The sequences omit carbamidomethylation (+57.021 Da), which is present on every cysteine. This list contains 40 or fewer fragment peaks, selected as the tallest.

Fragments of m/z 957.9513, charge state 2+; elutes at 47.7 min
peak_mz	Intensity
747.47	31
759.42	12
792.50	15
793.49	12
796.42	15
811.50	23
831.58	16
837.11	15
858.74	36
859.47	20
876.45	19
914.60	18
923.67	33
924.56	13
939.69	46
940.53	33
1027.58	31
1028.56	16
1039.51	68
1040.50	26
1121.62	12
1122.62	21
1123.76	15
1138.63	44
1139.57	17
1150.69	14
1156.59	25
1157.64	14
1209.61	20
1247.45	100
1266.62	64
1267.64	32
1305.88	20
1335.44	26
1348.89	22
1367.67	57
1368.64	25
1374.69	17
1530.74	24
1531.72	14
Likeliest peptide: LEAAYTGAVDQYEDLEK
Est. probability: 0.99
Modified residues: none
Elemental formula: C84H127N19O32
Bonds covered: 8 of 16
Protein match: CBM20 domain-containing protein (CHLRE_09g394621v5, A0A2K3DEH1)
Position in protein: 869-885
Neutral mass: 1913.888 Da
Residues whose order the peaks leave open: L1-E2, D10-Q11, Y12-K17
Annotation:
ion	m/z
y8	1039.51
y11	1266.62
y12	1367.67
y9	1138.63
y11 iso1	1267.64
y8 iso1	1040.50
y12 iso1	1368.64
y13	1530.74
y10	1209.61
b9	876.45
y9 iso1	1139.57
y15^2	837.11
y6	796.42
y13 iso1	1531.72
b8-H2O	759.42

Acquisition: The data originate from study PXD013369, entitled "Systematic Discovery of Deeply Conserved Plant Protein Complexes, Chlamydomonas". The analysed material came from Chlamydomonas reinhardtii. Recorded for this sample: run type: fraction series; material: whole cells; fraction: 50. Digested with trypsin. Method used for fragmentation: CID. Fragment m/z values are accurate only to about 0.5.